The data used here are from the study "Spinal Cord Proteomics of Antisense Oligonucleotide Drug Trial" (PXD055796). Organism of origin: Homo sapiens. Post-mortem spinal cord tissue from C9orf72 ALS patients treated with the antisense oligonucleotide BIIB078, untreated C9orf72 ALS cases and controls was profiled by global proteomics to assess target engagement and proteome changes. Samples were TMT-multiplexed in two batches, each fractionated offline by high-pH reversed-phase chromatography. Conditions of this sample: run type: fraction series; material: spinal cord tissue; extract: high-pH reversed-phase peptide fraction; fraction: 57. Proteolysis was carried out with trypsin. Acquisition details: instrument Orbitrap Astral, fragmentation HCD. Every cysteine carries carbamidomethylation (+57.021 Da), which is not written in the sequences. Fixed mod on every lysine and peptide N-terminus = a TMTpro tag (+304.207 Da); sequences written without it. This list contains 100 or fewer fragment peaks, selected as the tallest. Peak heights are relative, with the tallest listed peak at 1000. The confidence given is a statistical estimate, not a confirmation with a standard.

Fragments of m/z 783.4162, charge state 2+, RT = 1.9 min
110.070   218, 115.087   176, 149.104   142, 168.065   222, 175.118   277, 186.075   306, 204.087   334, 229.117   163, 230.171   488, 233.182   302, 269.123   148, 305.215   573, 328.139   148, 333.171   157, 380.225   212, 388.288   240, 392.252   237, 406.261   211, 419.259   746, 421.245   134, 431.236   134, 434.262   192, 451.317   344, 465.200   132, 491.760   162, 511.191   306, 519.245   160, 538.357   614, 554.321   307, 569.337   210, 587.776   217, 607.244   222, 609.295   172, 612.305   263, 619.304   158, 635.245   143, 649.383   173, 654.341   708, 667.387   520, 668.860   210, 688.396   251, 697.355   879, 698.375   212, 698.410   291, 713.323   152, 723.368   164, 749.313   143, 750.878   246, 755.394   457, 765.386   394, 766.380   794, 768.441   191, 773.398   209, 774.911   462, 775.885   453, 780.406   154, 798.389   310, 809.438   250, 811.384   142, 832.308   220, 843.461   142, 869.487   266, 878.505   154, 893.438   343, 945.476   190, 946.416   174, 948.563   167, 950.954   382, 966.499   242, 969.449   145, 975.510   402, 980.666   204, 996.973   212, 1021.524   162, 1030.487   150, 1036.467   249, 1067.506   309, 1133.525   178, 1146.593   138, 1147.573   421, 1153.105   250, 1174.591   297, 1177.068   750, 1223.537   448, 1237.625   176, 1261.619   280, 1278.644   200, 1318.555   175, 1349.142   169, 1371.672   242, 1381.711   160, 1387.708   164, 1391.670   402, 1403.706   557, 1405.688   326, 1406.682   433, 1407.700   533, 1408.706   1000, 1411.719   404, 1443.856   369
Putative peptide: NYDTTESK [confident, 99%]
Chemical formula: C55[13C]14H110N12[15N]4O24
Mass error: -3.3 ppm
Explained intensity: 21%
Bond coverage: 6 of 7
Measured neutral mass: 1564.818 Da
Peptide ends: one end was not made by the enzyme
What each peak is:
- 451.317: y1+
- 538.357: y2+
- 667.387: y3+
- 768.441: y4+
- 869.487: y5+
- 1147.573: y7+
- 419.259: b1+
- 697.355: b3+
- 798.389: b4+
- 649.383: y3-H2O+
- 966.499: y6-H2O+
- 554.321: a2+
- 774.911: precursor-NH3++
- 305.215: intact tag